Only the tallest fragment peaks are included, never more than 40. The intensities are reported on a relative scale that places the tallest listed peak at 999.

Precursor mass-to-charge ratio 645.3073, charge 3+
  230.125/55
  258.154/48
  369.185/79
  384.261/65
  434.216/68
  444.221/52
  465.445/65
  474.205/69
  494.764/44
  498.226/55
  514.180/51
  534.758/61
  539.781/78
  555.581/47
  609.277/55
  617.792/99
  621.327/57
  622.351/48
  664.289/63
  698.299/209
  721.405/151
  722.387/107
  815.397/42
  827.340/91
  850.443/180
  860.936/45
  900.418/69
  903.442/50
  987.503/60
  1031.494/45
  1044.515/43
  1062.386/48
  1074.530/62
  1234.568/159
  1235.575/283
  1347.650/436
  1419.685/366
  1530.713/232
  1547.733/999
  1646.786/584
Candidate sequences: {"ESAVEALC[+57.0215]SHETLNFAR": 0.99}
Elemental formula: C81H128N24O29S
Calculated mass: 1932.9000 Da
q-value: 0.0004
Order not shown by the fragments: E1-A3, E5-A6, T12-R17
Fragment assignments: 474.205 internal-EALC[+57.0215], 609.277 y10-17^2+, 617.792 y10^2+, 721.405 y6, 815.397 y14-17^2+, 850.443 y7, 987.503 y8, 1074.530 y9, 1234.568 y10, 1347.650 y11, 1530.713 y13-17, 1547.733 y13, 1646.786 y14

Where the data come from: Experimental condition: organism: Vibrio parahaemolyticus; strain: RIMD2210633. Digestion protease: trypsin.